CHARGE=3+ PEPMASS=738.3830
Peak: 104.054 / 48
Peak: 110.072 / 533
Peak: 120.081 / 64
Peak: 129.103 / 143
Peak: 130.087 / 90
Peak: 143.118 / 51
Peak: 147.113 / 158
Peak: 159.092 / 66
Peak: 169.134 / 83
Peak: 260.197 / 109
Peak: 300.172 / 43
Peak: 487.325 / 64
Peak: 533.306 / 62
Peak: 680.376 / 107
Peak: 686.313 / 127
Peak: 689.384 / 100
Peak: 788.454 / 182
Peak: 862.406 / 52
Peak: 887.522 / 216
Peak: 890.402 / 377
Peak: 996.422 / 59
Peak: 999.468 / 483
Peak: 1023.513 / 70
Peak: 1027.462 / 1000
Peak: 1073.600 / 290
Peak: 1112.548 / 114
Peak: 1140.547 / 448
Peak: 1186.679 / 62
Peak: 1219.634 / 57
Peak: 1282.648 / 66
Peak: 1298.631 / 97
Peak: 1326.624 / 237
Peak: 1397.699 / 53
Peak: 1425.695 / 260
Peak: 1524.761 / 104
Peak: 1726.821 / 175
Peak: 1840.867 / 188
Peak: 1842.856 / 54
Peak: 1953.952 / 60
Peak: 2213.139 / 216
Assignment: DLDRAN[Deamidated]GFHLWVVSDNLLK
Assignment confidence: 90%
Chemical formula: C100H153N27O30
Error: -0.2 ppm
Cleavages seen: 11 of 18
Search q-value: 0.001
Taxon: Bacillus subtilis
Observed mass: 2212.127 Da
Ions assigned:
Peak: 104.054 / 48 (unassigned)
Peak: 110.072 / 533 (imm H)
Peak: 120.081 / 64 (imm F)
Peak: 129.103 / 143 (y1-H2O)
Peak: 130.087 / 90 (y1-NH3)
Peak: 143.118 / 51 (unassigned)
Peak: 147.113 / 158 (y1)
Peak: 159.092 / 66 (imm W)
Peak: 169.134 / 83 (unassigned)
Peak: 260.197 / 109 (y2)
Peak: 300.172 / 43 (int. LW)
Peak: 487.325 / 64 (y4)
Peak: 533.306 / 62 (unassigned)
Peak: 680.376 / 107 (unassigned)
Peak: 686.313 / 127 (b6)
Peak: 689.384 / 100 (y6)
Peak: 788.454 / 182 (y7)
Peak: 862.406 / 52 (a8)
Peak: 887.522 / 216 (y8)
Peak: 890.402 / 377 (b8)
Peak: 996.422 / 59 (unassigned)
Peak: 999.468 / 483 (a9)
Peak: 1023.513 / 70 (unassigned)
Peak: 1027.462 / 1000 (b9)
Peak: 1073.600 / 290 (y9)
Peak: 1112.548 / 114 (a10)
Peak: 1140.547 / 448 (b10)
Peak: 1186.679 / 62 (y10)
Peak: 1219.634 / 57 (unassigned)
Peak: 1282.648 / 66 (unassigned)
Peak: 1298.631 / 97 (a11)
Peak: 1326.624 / 237 (b11)
Peak: 1397.699 / 53 (a12)
Peak: 1425.695 / 260 (b12)
Peak: 1524.761 / 104 (b13)
Peak: 1726.821 / 175 (b15)
Peak: 1840.867 / 188 (b16)
Peak: 1842.856 / 54 (unassigned)
Peak: 1953.952 / 60 (b17)
Peak: 2213.139 / 216 (precursor)

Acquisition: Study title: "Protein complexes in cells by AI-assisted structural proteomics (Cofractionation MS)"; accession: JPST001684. This sample is of Bacillus subtilis subsp. subtilis str. 168 origin. Conditions of this sample: strain: 168. Proteolysis was carried out with trypsin. MS/MS acquired on Q Exactive.